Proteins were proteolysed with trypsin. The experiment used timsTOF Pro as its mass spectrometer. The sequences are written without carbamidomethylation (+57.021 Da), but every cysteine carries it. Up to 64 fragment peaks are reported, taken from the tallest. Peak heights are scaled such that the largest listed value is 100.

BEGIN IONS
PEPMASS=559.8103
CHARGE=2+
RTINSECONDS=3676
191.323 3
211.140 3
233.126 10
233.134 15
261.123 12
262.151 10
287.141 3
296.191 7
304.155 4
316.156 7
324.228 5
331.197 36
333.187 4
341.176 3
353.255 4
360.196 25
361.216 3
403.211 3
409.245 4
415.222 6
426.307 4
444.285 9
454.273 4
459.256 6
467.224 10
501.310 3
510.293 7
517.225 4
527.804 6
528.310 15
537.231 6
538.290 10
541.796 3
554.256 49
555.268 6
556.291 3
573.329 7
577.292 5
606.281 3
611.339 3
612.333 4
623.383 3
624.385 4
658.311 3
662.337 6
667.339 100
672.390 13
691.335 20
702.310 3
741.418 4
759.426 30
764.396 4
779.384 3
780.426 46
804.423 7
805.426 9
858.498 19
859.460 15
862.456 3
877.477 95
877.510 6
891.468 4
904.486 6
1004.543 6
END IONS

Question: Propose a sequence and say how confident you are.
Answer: M[Oxidation]LVSVEIPSK, 0.99

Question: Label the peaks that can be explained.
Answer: 331.197 y3 | 444.285 y4 | 573.329 y5 | 672.390 y6 | 759.426 y7 | 858.498 y8 | 261.123 b2 | 360.196 b3 | 556.291 y5-NH3 | 741.418 y7-H2O | 611.339 b6-CH4SO | 233.134 a2 | 415.222 int. VSVE
Another precursor seems to contribute: SGVPLISYER, charge 2, m/z 560.80; its peaks: 467.224 y3 | 554.256 y4 | 667.339 y5 | 780.426 y6 | 877.477 y7